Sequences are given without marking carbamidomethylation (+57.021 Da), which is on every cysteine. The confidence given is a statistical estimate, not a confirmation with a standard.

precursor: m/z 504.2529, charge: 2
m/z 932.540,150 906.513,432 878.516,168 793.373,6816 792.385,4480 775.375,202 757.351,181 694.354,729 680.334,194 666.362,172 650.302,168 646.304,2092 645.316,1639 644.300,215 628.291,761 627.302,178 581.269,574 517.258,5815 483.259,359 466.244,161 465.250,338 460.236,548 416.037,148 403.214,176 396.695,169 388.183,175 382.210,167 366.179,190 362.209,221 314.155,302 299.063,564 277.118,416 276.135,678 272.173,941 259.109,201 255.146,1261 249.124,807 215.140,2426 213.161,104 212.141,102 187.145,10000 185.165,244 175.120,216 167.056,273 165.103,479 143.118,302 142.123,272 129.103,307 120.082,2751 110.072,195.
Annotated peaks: 187.145 -> a2, 517.258 -> y5, 792.385 -> y7, 120.082 -> imm. F, 215.140 -> b2, 645.316 -> y6, 255.146 -> y2-NH3, 272.173 -> y2, 628.291 -> y6-NH3, 276.135 -> internal-FQ, 460.236 -> y4, 362.209 -> b3, 175.120 -> y1, 403.214 -> y3, 388.183 -> y7-NH3++, 396.695 -> y7++
Shortlist: {"TIFQGGMPR via the M+1 peak": "65%", "TIFQ[+0.9840]GGMPR": "25%"}
The extra dalton could be deamidation or an isotope peak.
Organism: Homo sapiens

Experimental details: The sample material stems from Homo sapiens. Fragment ions were generated by HCD.